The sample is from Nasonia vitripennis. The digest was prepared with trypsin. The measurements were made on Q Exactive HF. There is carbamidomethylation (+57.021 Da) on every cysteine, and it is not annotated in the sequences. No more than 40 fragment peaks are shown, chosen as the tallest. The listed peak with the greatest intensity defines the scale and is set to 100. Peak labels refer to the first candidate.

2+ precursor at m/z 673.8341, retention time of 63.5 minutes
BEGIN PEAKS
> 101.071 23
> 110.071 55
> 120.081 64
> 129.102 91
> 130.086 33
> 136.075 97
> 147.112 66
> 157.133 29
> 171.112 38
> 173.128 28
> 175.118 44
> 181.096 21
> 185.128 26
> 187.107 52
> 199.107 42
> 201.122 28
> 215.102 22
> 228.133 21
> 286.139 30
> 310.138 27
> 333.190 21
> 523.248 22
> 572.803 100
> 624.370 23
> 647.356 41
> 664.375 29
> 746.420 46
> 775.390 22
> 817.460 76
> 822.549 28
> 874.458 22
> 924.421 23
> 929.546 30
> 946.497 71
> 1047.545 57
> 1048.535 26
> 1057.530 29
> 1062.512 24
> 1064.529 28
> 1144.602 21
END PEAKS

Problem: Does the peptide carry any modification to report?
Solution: Modifications to report: none.

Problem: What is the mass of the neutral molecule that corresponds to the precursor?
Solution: Mass (neutral) 1345.654 Da, computed as (m/z − 1.00728) × 2.

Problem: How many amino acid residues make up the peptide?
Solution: Its length is 12 residues.

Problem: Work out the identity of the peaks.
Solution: 147.112 y1; 647.356 y5; 746.420 y6; 817.460 y7; 946.497 y8; 1047.545 y9; 1144.602 y10; 572.803 y10 2+; 129.102 y1-H2O; 130.086 y1-NH3

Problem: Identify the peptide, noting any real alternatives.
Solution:
- SDPTEAVNCLLK, confident

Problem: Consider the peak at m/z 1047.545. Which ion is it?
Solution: The ion observed at m/z 1047.545 is y9. It represents the last 9 residues (TEAVNCLLK), charge 1+.